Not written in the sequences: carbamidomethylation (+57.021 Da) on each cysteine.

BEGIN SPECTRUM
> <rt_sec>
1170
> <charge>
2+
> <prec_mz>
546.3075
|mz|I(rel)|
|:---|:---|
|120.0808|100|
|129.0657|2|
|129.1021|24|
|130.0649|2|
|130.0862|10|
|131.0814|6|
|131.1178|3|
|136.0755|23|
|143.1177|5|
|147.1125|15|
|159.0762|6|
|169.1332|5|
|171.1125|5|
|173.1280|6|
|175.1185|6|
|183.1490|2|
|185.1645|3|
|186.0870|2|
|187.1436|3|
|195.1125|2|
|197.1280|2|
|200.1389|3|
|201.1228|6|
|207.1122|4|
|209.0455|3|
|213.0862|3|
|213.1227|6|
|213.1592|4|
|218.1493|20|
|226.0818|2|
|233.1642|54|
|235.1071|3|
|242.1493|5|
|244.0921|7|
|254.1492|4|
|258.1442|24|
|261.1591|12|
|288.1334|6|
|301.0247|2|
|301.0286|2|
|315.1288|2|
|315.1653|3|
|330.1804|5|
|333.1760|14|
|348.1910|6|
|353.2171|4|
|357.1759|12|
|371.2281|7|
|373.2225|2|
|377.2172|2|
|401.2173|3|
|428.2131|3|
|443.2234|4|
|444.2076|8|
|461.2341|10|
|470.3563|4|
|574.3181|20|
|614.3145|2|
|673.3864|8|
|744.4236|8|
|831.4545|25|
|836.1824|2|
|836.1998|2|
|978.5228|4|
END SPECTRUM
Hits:
1. LFSAVLQDAK: 99%
Mods: none | Elemental formula: C50H82N12O15 | Calculated monoisotopic mass: 1090.6023 Da | Error: -1.7 ppm | Backbone bonds with an ion: 9 of 9 | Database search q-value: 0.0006 | Precursor neutral mass: 1090.600 Da | Residues the ladder does not order: none
Peak annotations: 120.0808 = imm F; 129.1021 = y1-H2O; 130.0862 = y1-NH3; 131.0814 = int(SA-CO); 143.1177 = int(AV-CO); 147.1125 = y1; 159.0762 = int(SA); 171.1125 = int(AV); 185.1645 = int(VL-CO); 200.1389 = y2-H2O; 201.1228 = y2-NH3; 207.1122 = int(FS-CO); 213.1592 = int(VL); 218.1493 = y2; 233.1642 = a2; 235.1071 = int(FS); 242.1493 = int(LQ); 244.0921 = int(QD); 258.1442 = int(SAV); 261.1591 = b2; 315.1288 = int(QDA); 315.1653 = y3-H2O; 330.1804 = b3-H2O; 333.1760 = y3; 348.1910 = b3; 357.1759 = int(LQD); 371.2281 = int(SAVL); 401.2173 = b4-H2O; 428.2131 = int(LQDA); 443.2234 = y4-H2O; 444.2076 = y4-NH3; 461.2341 = y4; 574.3181 = y5; 673.3864 = y6; 744.4236 = y7; 831.4545 = y8; 978.5228 = y9

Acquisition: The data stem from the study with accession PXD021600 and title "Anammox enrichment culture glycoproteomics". The study covers Candidatus Kuenenia stuttgartensis and Candidatus Brocadia sapporoensis. The sample: material: enrichment culture biomass. Protease: trypsin. Instrument: Q Exactive, HCD.